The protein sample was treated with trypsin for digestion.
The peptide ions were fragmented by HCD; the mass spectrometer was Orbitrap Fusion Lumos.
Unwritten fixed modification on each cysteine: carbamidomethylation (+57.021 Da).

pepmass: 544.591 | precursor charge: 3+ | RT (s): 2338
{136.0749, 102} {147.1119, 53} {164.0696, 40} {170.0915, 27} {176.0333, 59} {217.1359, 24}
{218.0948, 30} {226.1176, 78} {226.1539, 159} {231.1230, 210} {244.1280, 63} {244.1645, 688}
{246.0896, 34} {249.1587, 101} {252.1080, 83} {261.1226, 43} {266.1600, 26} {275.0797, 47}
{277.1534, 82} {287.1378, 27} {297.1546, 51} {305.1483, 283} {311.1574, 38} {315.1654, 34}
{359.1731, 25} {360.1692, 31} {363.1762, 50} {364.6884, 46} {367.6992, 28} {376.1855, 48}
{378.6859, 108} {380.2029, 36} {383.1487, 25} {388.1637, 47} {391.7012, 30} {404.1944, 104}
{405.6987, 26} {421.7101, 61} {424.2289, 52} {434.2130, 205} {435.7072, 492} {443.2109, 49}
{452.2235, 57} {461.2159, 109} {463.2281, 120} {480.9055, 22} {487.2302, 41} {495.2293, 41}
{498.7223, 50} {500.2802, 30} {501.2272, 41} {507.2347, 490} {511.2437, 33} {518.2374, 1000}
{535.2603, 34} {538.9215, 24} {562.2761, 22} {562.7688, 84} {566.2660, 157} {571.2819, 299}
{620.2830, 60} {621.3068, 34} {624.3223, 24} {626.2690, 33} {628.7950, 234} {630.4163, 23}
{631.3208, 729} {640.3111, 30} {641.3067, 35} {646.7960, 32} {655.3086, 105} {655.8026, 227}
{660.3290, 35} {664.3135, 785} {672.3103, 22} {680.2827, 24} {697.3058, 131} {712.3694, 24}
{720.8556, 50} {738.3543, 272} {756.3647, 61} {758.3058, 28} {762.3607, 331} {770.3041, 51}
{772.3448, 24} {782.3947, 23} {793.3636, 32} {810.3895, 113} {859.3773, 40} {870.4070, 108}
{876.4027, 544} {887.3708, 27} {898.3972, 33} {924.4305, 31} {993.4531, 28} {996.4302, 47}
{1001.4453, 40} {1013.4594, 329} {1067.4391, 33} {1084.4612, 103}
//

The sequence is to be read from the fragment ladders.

With m/z 544.591 and charge 3+, the precursor has a neutral mass of 1630.751 Da.

Series: y; read from: C-terminus; start: water plus a proton (19.018):
y1 147.1119: +128.0941 = K
y2 244.1645: +97.0526 = P
y3 404.1944: +160.0299 = C(+57.02)
y4 461.2159: +57.0215 = G
y5 518.2374: +57.0215 = G
y6 631.3208: +113.0834 = L/I
y7 762.3607: +131.0399 = M
y8 876.4027: +114.0420 = N
y9 1013.4594: +137.0567 = H
Between the last y ion and the whole peptide (MH+): 618.30 = a gap (residues unknown)

b-ion ladder, read starting at the N-terminus, from a single proton (1.007):
b? 305.1483: +304.1410 = a gap (residues unknown)
b? 376.1855: +71.0372 = A
b? 756.3647: +380.1792 = a gap (residues unknown)
b? 870.4070: +114.0423 = N
b? 1001.4453: +131.0383 = M

Across the two ladders, b 376.1855 to the complement of y 1013.4594: 243.12 = possibly D + K, or R + S (order not shown)

Result: [304.1410]A[243.12]HNMLGGCPK, incomplete where a mass is shown. L = Leu or Ile.

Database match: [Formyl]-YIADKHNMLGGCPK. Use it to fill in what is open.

The gap of 304.1410 is [Formyl]-YI, calculated 304.142.
The gap of 243.12 is DK, calculated 243.122.
The peptide's calculated mass is 1630.760 Da.

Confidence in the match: 0.90
Interpreted peaks: {"y1": 147.1119, "y2": 244.1645, "y3": 404.1944, "y4": 461.2159, "y5": 518.2374, "y6": 631.3208, "y7": 762.3607, "y8": 876.4027, "y9": 1013.4594, "y9++": 507.2347, "y10++": 571.2819, "y11++": 628.7950, "y12++": 664.3135, "y12+++": 443.2109, "y13++": 720.8556, "y13+++": 480.9055, "b2": 305.1483, "b3": 376.1855, "b6": 756.3647, "b6++": 378.6859, "b7": 870.4070, "b7++": 435.7072, "b8": 1001.4453, "b8++": 501.2272, "y2-H2O": 226.1539, "y8-NH3": 859.3773, "y9-NH3": 996.4302, "y9-NH3++": 498.7223, "y10-NH3++": 562.7688, "y11-NH3++": 620.2830, "y12-H2O++": 655.3086, "y12-NH3++": 655.8026, "b2-H2O": 287.1378, "b6-H2O": 738.3543, "a1": 164.0696, "a2": 277.1534, "prec-NH3+++": 538.9215, "internal NM-CO": 218.0948, "internal DK": 244.1280, "internal NM": 246.0896, "internal HN": 252.1080, "internal KH": 266.1600, "internal GGC": 275.0797, "internal ADK": 315.1654, "internal NML": 359.1731, "internal KHN": 380.2029, "internal HNM": 383.1487, "internal LGGC": 388.1637, "internal ADKH": 452.2235, "internal DKHN": 495.2293, "internal KHNM": 511.2437, "imm(Y)": 136.0749}